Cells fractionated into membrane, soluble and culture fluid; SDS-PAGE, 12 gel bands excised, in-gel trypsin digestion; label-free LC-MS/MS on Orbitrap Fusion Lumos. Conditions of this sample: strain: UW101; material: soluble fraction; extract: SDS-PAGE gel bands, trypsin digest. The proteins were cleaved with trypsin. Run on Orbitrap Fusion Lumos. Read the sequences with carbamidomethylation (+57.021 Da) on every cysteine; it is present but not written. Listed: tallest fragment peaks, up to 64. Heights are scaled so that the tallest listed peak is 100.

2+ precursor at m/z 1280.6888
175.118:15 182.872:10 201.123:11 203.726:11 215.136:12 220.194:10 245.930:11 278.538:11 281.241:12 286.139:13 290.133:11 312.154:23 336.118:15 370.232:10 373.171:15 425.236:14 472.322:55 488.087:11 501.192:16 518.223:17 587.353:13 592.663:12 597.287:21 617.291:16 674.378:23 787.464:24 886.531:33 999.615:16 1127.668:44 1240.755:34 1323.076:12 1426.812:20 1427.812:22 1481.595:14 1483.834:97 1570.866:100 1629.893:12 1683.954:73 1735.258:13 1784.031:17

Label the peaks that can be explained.
  175.118 y1
  472.322 y4
  587.353 y5
  674.378 y6
  787.464 y7
  886.531 y8
  999.615 y9
  1127.668 y11
  1240.755 y12
  1426.812 y14
  1483.834 y15
  1570.866 y16
  1683.954 y17
  312.154 b3-H2O
  425.236 b4-H2O
  597.287 b6-H2O
  215.136 a2
  201.123 IS internal
  286.139 IGD internal
  336.118 GDY internal
  373.171 SIGD internal
  1427.812 y14 M+1

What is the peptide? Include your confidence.
EISIGDYVLSGGELGALVLSDALIR, probability 99%

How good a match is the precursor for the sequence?
Error in ppm: -6.5 (calculated m/z 1280.6971).